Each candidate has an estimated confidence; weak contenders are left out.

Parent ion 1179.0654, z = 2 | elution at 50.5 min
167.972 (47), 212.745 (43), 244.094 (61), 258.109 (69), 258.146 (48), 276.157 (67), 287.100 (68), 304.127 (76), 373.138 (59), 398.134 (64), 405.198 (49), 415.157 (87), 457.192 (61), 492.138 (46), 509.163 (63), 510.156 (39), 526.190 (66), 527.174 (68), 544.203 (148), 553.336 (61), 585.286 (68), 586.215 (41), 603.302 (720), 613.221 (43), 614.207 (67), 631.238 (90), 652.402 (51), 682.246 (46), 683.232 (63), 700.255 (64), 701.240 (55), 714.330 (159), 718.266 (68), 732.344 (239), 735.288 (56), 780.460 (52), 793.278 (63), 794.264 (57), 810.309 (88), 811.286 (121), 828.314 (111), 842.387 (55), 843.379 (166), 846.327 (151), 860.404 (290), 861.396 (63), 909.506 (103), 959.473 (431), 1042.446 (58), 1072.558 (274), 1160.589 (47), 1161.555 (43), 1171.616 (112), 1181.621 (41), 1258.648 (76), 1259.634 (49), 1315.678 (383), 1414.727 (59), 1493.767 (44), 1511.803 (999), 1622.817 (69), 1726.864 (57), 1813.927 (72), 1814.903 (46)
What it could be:
1. GNDQESSQPVGSVIVQEPTEEK (99%)
Modifications: none
Elemental formula: C97H157N27O41
Calculated mass: 2356.1030 Da
Intensity explained: 78%
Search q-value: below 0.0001
Neutral mass: 2356.116 Da
Order not fixed by the main ion series: G1-D3, P9-V10, P18-T19, E21-K22
Assigned peaks: 276.16 [y2] | 405.20 [y3] | 603.30 [y5] | 732.34 [y6] | 860.40 [y7] | 959.47 [y8] | 1072.56 [y9] | 1171.62 [y10] | 1258.65 [y11] | 1315.68 [y12] | 1511.80 [y14] | 1813.93 [y17] | 287.10 [b3] | 415.16 [b4] | 544.20 [b5] | 631.24 [b6] | 718.27 [b7] | 846.33 [b8] | 1042.45 [b10] | 258.15 [y2-H2O] | 585.29 [y5-H2O] | 714.33 [y6-H2O] | 842.39 [y7-H2O] | 843.38 [y7-NH3] | 398.13 [b4-NH3] | 526.19 [b5-H2O] | 527.17 [b5-NH3] | 613.22 [b6-H2O] | 614.21 [b6-NH3] | 700.26 [b7-H2O] | 701.24 [b7-NH3] | 828.31 [b8-H2O] | 244.09 [internal DQ] | 258.11 [internal QE] | 373.14 [internal DQE] | 457.19 [internal EPTE] | 553.34 [internal PVGSVI]

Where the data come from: Source organism: Homo sapiens. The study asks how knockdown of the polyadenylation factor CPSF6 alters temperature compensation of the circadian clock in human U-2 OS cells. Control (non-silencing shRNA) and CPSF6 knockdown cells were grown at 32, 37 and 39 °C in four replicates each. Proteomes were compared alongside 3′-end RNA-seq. Recorded for this sample: strain: U-2 OS; material: cells. Digestion: trypsin. MS2 spectra: HCD, acquired on Q Exactive HF.